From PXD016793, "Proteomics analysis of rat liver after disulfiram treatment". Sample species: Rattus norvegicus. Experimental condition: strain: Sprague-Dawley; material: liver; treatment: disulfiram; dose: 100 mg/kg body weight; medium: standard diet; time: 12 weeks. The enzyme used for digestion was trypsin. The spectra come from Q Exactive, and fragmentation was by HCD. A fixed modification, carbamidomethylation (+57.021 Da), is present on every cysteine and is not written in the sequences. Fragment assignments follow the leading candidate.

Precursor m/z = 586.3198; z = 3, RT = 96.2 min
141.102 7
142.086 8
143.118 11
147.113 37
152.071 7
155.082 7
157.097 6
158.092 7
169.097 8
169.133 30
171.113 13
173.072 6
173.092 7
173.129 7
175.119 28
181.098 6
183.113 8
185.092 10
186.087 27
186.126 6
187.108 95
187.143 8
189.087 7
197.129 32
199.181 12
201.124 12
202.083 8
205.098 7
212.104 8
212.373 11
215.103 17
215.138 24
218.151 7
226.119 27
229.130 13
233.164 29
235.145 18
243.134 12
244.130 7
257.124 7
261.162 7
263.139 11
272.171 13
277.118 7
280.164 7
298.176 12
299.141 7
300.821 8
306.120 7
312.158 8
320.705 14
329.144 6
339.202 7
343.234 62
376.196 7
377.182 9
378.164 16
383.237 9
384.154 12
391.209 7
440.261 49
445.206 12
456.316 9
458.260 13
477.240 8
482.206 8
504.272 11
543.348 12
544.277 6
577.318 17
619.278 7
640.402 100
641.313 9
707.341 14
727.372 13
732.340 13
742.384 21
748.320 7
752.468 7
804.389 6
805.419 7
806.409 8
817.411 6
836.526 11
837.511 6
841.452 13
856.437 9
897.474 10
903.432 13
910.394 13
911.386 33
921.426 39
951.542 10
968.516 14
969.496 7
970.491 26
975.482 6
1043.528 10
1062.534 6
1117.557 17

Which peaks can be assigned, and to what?
640.402 is y6, 187.108 is a2, 343.234 is y3, 921.426 is b8, 147.113 is y1, 215.103 is b2, 1117.557 is b10, 378.164 is b3, 320.705 is y6++, 903.432 is b8-H2O, 543.348 is y5, 298.176 is internal-PSL, 445.206 is internal-NSKD, 836.526 is y8, 951.542 is y9, 377.182 is internal-YVN, 456.316 is y4, 806.409 is b7, 477.240 is b4, 312.158 is internal-DPV, 280.164 is internal-PSL-H2O

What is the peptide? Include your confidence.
{"DVYVNSKDPVPSLPVK": "secure, 99%"}

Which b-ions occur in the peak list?
b2, b3, b4, b7, b8 and b10.

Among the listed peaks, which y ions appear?
y1, y3, y4, y5, y6, y8 and y9.

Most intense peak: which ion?
The peak at m/z 640.402 belongs to y6, i.e. the last 6 residues (PSLPVK), charge 1+.

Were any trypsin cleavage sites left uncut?
1 missed, following K7.